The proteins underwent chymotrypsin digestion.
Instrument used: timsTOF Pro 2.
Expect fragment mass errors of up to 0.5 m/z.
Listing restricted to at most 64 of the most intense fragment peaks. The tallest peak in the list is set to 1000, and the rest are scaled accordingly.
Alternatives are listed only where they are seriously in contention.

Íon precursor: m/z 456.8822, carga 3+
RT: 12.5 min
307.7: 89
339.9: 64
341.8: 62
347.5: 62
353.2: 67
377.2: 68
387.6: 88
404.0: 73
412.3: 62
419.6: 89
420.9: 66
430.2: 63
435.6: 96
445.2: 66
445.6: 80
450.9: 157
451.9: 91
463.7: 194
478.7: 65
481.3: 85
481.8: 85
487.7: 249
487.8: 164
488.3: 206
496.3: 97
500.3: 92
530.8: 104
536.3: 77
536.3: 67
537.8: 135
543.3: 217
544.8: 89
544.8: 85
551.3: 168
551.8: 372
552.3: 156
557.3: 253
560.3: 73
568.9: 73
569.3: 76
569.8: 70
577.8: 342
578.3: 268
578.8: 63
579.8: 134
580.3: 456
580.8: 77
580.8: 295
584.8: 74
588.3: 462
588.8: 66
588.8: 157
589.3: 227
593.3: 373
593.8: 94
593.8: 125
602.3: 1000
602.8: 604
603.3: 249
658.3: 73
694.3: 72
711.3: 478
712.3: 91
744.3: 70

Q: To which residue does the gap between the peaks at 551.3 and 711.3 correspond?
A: The difference is 160.0, which corresponds to cysteine (C) with carbamidomethylation, residue mass 160.0.

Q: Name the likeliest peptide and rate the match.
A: DVREGTC(cam)RQTF
Probability: 99%

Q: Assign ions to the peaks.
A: 353.2 b3-H2O; 377.2 y3-H2O; 435.6 y7^2; 487.7 b8^2; 500.3 b4; 551.3 y4; 551.8 b9^2; 557.3 b5; 577.8 y9^2; 593.3 b10-H2O^2; 602.3 b10^2; 658.3 b6; 711.3 y5; 712.3 y5+i

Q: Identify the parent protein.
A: Guanine nucleotide-binding protein G(I)/G(S)/G(T) subunit beta-3 (GNB3, P16520), residues 212 to 222.

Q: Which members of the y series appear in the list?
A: y4, y5, y7 and y9.